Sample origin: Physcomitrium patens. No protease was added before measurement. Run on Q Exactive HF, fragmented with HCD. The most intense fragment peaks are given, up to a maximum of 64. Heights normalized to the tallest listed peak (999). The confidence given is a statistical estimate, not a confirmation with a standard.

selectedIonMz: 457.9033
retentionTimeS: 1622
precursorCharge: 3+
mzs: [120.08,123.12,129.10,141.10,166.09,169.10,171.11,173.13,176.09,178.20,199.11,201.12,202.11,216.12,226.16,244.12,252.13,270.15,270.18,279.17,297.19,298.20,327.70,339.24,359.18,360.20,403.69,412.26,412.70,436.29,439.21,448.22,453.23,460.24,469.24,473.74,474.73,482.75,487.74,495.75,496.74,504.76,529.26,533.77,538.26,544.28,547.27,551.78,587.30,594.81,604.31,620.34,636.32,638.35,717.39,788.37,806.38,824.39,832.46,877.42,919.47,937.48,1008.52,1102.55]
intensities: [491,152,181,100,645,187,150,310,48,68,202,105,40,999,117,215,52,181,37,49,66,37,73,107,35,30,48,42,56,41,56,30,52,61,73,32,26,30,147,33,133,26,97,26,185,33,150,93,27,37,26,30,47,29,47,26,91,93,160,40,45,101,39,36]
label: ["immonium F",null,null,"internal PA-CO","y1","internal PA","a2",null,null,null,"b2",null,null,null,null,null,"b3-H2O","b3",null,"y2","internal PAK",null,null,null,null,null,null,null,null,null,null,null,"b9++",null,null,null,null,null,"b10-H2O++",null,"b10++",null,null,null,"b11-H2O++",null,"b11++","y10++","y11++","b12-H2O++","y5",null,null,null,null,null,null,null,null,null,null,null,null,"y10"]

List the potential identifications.
1) TPAPAKSDHSTLF, probability 0.99

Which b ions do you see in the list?
b2, b3, b9, b10 and b11.

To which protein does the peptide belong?
Uncharacterized protein (LOC112275815, A9SVQ5), residues 114 to 126.

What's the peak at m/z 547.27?
mz=547.27; ion=b11++; description=the first 11 residues (TPAPAKSDHST), charge 2+